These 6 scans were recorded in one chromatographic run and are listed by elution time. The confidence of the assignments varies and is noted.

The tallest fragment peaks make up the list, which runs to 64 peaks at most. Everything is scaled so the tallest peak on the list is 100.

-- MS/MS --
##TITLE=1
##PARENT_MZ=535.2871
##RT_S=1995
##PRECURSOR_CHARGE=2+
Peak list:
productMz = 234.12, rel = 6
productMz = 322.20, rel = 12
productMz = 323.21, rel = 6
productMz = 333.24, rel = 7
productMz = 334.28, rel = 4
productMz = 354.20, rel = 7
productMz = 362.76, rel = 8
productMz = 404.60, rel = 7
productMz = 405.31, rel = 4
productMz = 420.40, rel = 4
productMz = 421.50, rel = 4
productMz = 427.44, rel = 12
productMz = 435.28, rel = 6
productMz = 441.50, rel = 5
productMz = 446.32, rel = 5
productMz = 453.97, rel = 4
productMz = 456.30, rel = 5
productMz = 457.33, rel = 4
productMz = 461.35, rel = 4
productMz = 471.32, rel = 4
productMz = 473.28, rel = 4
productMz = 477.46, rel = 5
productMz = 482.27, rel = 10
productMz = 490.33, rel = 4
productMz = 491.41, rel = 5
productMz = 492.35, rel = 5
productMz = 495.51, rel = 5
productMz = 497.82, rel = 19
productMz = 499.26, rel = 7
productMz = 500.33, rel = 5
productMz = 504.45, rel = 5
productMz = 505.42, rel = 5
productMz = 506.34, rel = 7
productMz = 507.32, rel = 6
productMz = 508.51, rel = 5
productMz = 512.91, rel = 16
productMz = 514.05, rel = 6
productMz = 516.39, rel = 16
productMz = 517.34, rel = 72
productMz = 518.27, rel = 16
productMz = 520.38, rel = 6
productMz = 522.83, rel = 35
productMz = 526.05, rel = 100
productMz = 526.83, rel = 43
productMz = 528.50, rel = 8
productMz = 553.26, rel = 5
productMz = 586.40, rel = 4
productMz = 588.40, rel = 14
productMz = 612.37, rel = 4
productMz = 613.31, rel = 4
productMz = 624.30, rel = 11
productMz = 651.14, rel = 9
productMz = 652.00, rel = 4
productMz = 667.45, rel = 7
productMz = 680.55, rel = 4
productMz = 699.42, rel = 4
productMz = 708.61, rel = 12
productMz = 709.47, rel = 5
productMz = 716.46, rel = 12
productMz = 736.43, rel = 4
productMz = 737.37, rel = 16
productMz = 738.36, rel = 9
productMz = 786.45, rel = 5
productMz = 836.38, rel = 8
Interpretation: [Formyl]-STHQAAIVSK
Estimated probability: 75%
Competing matches: S[Formyl]THQAAIVSK [10%]
Explained peaks (first sequence): 234.12 (y2 +SK), 333.24 (y3 +V), 446.32 (y4 +I), 517.34 (y5 +A), 588.40 (y6 +A), 716.46 (y7 +Q), 427.44 (y8^2+ +H), 354.20 (b3 +[Formyl]-STH), 482.27 (b4 +Q), 553.26 (b5 +A), 624.30 (b6 +A), 737.37 (b7 +I), 836.38 (b8 +V), 699.42 (y7-NH3), 526.05 (precursor-H2O^2+), 518.27 (y5 13C), 738.36 (b7 13C)

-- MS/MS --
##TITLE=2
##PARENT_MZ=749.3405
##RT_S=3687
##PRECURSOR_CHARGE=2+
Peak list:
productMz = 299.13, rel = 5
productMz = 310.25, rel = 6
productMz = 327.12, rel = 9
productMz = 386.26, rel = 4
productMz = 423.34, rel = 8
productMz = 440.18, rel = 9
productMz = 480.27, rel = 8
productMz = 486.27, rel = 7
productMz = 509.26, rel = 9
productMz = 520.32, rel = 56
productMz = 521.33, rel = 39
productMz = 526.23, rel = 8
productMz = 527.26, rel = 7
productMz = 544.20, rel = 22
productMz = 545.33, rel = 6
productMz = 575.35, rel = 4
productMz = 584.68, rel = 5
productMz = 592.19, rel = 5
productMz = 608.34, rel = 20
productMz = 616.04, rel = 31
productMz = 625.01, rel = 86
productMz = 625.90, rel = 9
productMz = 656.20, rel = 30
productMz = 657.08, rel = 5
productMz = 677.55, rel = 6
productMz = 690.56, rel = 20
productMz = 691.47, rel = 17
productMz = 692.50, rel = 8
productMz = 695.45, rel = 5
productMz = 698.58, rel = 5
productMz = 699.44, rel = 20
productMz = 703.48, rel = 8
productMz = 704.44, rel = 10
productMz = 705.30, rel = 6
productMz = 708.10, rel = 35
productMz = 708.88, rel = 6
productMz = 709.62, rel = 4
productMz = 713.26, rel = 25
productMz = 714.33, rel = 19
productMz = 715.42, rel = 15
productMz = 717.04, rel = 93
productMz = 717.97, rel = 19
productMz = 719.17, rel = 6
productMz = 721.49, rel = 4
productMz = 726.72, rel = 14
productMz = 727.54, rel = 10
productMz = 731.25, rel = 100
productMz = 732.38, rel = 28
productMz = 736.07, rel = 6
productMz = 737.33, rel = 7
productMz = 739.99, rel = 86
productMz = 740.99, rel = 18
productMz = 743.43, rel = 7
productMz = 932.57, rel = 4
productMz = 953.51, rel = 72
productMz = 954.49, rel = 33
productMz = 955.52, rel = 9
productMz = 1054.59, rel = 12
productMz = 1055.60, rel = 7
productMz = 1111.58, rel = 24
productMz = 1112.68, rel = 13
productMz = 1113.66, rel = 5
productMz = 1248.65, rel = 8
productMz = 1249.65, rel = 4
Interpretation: TM[Oxidation]HGTPISFSC[Carbamidomethyl]SR selected as M+1
Estimated probability: 99%
Competing matches: n/a
Explained peaks: 509.26 (y4), 656.20 (y5 +F), 743.43 (y6 +S), 953.51 (y8 +PI), 1054.59 (y9 +T), 1111.58 (y10 +G), 1248.65 (y11 +H), 625.01 (y11^2+), 698.58 (y12^2+ +M[Oxidation]), 386.26 (b3 +TM[Oxidation]H), 544.20 (b5 +GT), 526.23 (b5-H2O), 739.99 (precursor-H2O^2+), 545.33 (b5 13C), 657.08 (y5 13C), 954.49 (y8 13C), 1055.60 (y9 13C), 1112.68 (y10 13C), 1249.65 (y11 13C)

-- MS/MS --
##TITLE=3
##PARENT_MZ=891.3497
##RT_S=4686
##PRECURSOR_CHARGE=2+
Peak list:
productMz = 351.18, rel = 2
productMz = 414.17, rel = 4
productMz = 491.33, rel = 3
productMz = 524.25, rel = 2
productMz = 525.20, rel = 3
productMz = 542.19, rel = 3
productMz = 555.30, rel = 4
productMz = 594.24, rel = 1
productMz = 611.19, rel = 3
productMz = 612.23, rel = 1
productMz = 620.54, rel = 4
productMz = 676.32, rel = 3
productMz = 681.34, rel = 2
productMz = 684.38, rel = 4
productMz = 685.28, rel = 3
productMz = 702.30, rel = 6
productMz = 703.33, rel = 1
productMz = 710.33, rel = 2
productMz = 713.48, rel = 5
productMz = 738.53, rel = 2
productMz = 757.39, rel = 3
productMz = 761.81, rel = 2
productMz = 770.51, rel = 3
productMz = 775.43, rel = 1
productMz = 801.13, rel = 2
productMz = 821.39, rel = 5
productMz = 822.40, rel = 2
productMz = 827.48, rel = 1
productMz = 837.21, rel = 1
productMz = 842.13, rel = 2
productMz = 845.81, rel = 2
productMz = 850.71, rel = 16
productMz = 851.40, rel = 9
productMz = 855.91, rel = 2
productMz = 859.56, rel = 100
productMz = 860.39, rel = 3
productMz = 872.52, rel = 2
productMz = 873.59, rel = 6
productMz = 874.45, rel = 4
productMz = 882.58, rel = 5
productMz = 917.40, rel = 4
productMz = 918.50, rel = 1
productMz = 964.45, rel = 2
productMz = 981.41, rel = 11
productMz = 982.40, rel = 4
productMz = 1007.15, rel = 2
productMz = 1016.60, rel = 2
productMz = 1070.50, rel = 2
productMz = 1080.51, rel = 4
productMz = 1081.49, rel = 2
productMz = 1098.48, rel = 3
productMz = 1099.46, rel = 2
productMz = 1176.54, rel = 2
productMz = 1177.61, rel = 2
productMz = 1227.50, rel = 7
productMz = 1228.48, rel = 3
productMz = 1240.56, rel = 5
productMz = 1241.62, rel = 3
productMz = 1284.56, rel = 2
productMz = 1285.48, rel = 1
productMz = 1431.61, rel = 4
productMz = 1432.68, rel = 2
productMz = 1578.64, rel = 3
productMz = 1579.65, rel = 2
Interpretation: C[Carbamidomethyl]VN[Ammonia-loss]GQC[Carbamidomethyl]VC[Carbamidomethyl]HEGFM[Oxidation]GK
Estimated probability: 60%
Competing matches: C[Carbamidomethyl]VNGQ[Ammonia-loss]C[Carbamidomethyl]VC[Carbamidomethyl]HEGFM[Oxidation]GK [10%]
Explained peaks (first sequence): 555.30 (y5), 821.39 (y7 +HE), 981.41 (y8 +C[Carbamidomethyl]), 491.33 (y8^2+), 1240.56 (y10 +C[Carbamidomethyl]V), 713.48 (y12^2+ +GQ), 414.17 (b4), 542.19 (b5 +Q), 702.30 (b6 +C[Carbamidomethyl]), 1098.48 (b9 +VC[Carbamidomethyl]H), 1227.50 (b10 +E), 1284.56 (b11 +G), 1431.61 (b12 +F), 1578.64 (b13 +M[Oxidation]), 524.25 (b5-H2O), 525.20 (b5-NH3), 882.58 (precursor-H2O^2+), 703.33 (b6 13C), 822.40 (y7 13C), 982.40 (y8 13C), 1099.46 (b9 13C), 1228.48 (b10 13C), 1241.62 (y10 13C), 1285.48 (b11 13C), 1432.68 (b12 13C), 1579.65 (b13 13C)

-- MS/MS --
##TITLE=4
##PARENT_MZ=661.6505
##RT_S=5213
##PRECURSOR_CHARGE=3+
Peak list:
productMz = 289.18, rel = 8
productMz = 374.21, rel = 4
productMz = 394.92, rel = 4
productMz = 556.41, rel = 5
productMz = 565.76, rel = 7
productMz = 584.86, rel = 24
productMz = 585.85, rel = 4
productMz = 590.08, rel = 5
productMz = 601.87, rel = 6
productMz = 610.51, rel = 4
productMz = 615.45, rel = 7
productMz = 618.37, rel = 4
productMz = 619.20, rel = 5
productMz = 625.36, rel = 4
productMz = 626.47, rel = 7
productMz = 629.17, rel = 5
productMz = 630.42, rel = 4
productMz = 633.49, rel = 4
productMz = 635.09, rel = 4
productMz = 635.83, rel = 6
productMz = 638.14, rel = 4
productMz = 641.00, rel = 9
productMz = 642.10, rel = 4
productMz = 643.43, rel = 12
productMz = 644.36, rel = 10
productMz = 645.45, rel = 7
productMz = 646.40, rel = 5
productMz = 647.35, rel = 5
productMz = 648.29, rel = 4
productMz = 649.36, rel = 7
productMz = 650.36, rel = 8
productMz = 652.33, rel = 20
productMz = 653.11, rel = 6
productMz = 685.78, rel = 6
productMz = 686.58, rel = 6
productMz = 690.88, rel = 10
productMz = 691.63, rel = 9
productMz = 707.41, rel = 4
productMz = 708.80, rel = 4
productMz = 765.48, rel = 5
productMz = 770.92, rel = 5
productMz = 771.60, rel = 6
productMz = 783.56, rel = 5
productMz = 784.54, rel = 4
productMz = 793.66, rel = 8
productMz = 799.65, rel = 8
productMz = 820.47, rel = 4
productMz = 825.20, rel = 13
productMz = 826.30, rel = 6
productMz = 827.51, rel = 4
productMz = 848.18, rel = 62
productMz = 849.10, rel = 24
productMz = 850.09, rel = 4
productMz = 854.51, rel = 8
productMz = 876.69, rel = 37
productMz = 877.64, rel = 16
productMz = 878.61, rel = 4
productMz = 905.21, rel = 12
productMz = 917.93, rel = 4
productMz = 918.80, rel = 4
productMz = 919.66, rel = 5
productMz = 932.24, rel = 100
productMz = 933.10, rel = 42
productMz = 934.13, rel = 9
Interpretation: C[Propionamide]GGPGC[Carbamidomethyl]GGLVTVAHNAWQK
Estimated probability: 90%
Competing matches: n/a
Explained peaks: 854.51 (y7), 690.88 (y13^2+), 770.92 (y14^2+ +C[Carbamidomethyl]), 848.18 (y16^2+ +PG), 876.69 (y17^2+ +G), 584.86 (y17^3+), 905.21 (y18^2+ +G), 289.18 (b3 +C[Propionamide]GG)

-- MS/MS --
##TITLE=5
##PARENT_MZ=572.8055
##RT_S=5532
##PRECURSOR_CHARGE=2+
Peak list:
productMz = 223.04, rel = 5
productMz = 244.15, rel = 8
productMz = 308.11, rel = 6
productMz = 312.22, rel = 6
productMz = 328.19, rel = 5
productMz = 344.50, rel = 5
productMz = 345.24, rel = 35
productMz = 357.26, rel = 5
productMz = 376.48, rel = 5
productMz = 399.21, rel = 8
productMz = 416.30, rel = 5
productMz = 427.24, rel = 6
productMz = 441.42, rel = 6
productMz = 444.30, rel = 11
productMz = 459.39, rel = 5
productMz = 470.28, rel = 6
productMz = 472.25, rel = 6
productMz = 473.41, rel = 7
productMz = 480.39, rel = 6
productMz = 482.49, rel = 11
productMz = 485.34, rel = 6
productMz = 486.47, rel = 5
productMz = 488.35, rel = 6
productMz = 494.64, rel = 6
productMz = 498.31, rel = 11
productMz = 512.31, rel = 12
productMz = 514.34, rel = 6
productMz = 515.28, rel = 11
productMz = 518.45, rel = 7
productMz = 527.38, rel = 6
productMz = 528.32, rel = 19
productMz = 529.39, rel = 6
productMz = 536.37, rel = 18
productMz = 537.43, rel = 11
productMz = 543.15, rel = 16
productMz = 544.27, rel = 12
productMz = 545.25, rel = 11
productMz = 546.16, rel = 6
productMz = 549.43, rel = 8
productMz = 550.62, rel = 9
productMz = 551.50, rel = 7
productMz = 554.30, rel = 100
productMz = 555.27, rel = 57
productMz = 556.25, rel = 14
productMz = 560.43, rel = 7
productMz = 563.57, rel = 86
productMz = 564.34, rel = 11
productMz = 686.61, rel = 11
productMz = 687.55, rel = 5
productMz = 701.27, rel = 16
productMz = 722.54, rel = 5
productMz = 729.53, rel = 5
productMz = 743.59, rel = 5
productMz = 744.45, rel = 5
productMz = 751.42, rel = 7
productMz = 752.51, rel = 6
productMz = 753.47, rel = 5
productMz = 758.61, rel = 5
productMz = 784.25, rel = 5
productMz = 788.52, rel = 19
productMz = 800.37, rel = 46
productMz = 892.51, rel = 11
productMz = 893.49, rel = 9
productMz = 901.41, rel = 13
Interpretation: [Formyl]-QTVSWAVTPK
Estimated probability: 85%
Competing matches: n/a
Explained peaks: 244.15 (y2 +PK), 345.24 (y3 +T), 444.30 (y4 +V), 515.28 (y5 +A), 788.52 (y7 +SW), 357.26 (b3 +[Formyl]-QTV), 701.27 (b6 +SWA), 800.37 (b7 +V), 901.41 (b8 +T), 328.19 (y3-NH3), 498.31 (y5-NH3), 563.57 (precursor-H2O^2+)

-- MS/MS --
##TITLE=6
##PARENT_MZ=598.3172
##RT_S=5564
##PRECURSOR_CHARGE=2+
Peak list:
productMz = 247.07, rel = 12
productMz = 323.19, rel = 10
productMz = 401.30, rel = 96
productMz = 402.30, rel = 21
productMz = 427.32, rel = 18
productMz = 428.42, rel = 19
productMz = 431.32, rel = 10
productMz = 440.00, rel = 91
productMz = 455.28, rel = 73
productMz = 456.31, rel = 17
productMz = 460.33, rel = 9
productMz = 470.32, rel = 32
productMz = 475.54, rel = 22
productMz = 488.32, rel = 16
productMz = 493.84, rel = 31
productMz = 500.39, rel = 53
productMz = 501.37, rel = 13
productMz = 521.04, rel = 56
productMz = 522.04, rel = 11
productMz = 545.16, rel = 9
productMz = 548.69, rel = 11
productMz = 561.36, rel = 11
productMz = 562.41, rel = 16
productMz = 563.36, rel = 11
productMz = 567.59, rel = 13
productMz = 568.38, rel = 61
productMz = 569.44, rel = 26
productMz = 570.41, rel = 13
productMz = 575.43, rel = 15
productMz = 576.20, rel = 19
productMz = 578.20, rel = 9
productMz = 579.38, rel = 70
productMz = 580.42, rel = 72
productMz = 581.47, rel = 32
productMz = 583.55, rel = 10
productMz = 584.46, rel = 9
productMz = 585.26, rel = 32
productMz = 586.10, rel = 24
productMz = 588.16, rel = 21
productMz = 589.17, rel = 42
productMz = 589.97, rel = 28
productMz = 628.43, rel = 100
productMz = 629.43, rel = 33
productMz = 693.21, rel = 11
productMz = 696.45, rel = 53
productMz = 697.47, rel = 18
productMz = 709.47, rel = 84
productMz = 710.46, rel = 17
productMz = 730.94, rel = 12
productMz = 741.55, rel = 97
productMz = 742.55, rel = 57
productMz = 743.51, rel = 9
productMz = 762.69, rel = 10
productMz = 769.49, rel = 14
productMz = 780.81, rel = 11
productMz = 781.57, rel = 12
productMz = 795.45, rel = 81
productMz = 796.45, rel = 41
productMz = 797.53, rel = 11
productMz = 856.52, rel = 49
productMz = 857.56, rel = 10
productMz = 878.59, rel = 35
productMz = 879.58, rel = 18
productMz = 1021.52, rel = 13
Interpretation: [Formyl]-AFAHLQVPER
Estimated probability: 80%
Competing matches: n/a
Explained peaks: 401.30 (y3 +PER), 500.39 (y4 +V), 628.43 (y5 +Q), 741.55 (y6 +L), 878.59 (y7 +H), 440.00 (y7^2+), 475.54 (y8^2+ +A), 247.07 (b2 +[Formyl]-AF), 455.28 (b4 +AH), 568.38 (b5 +L), 696.45 (b6 +Q), 795.45 (b7 +V), 1021.52 (b9 +PE), 427.32 (a4), 589.17 (precursor-H2O^2+), 402.30 (y3 13C), 456.31 (b4 13C), 501.37 (y4 13C), 569.44 (b5 13C), 629.43 (y5 13C), 697.47 (b6 13C), 742.55 (y6 13C), 796.45 (b7 13C), 879.58 (y7 13C)

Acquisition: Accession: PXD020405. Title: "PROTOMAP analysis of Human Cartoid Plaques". Taxon: Homo sapiens. The study compares the proteome of ruptured (ulcerated) regions of human carotid atherosclerotic plaques with stable plaque tissue from the same specimens, using the PROTOMAP approach. Sample conditions: material: carotid atherosclerotic plaque tissue; clinical group: carotid atherosclerosis; method: SDS-PAGE in-gel tryptic digest, label-free LC-MS/MS; fraction: gel band 1. The peptides come from proteins digested with trypsin. The data were collected using CID fragmentation. Low-resolution MS/MS; allow 0.5 m/z on fragment masses.